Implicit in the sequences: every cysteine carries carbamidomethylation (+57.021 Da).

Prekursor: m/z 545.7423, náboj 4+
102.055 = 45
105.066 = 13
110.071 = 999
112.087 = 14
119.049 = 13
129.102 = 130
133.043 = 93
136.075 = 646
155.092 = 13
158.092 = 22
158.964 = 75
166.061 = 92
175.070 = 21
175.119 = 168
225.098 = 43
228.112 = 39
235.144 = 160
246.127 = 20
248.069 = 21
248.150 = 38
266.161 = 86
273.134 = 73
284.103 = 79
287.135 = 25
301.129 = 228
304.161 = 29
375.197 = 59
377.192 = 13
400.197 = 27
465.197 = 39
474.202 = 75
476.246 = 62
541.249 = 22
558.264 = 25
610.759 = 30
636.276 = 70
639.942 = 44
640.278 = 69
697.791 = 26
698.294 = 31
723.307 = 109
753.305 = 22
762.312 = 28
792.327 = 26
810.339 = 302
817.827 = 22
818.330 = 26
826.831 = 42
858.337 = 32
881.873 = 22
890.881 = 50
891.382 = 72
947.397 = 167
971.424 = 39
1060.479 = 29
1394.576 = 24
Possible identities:
* VYHKEESSCIHSSCTAER: 0.99
Molecular formula: C88H138N28O33S2
Calculated monoisotopic mass: 2178.9423 Da
Explained intensity: 87%
Bonds covered: 15 of 17
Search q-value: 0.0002
Measured neutral mass: 2178.940 Da
Explained peaks: y1 at 175.119, y2 at 304.161, y3 at 375.197, y4 at 476.246, y5 at 636.276, y6 at 723.307, y7 at 810.339, y8 at 947.397, y8++ at 474.202, y9 at 1060.479, y10++ at 610.759, y12 at 1394.576, y12++ at 697.791, y13++ at 762.312, y14++ at 826.831, y15++ at 890.881, y16+++ at 639.942, b3 at 400.197, y1-NH3 at 158.092, y2-NH3 at 287.135, y7-H2O at 792.327, y8-H2O++ at 465.197, y13-H2O++ at 753.305, y14-H2O++ at 817.827, y15-H2O++ at 881.873, a2 at 235.144, int. SS at 175.070, int. HS at 225.098, int. SC at 248.069, int. HK at 266.161, int. YH-CO at 273.134, int. YH at 301.129, int. YHKE at 558.264, immonium E at 102.055, immonium H at 110.071, immonium R-NH3 at 112.087, immonium C(cam) at 133.043, immonium Y at 136.075, y16+++ 13C at 640.278, y12++ 13C at 698.294, y14-H2O++ 13C at 818.330, y15++ 13C at 891.382

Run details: The sample comes from Rattus norvegicus. Recorded for this sample: method: nanoLC-MS/MS, data-dependent acquisition, label-free. Proteolysis was carried out with trypsin.